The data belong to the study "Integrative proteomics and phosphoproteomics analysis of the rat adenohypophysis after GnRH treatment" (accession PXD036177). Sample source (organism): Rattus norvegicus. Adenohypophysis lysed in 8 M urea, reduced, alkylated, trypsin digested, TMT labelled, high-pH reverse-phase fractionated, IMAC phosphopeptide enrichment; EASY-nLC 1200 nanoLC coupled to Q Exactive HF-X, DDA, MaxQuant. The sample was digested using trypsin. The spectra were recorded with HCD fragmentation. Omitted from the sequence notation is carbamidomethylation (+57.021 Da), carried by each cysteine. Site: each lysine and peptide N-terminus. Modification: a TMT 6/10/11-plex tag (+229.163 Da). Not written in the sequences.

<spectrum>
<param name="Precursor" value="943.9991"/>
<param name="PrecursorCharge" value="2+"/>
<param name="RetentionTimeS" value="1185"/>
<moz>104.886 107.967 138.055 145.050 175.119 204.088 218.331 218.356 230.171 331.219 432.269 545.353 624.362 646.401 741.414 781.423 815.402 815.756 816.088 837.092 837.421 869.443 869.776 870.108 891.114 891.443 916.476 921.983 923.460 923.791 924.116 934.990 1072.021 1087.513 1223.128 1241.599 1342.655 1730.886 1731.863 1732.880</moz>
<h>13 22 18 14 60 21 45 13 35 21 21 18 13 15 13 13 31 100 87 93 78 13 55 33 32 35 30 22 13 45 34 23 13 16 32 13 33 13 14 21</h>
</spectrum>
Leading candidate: TTITTTSSSSTTVGSAR [90%]
PTMs: only the fixed ones | Formula: C73[13C]4H136N21[15N]O32 | Theoretical neutral mass: 1885.9796 Da | Backbone bonds with an ion: 5 of 16 | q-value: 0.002 | Order taken from the database: T5-A16
Fragment ions: 175.12 -> y1, 230.17 -> whole tag, 1342.66 -> y14, 934.99 -> prec-H2O 2+, 331.22 -> b1, 432.27 -> b2, 545.35 -> b3, 646.40 -> b4, 1241.60 -> y13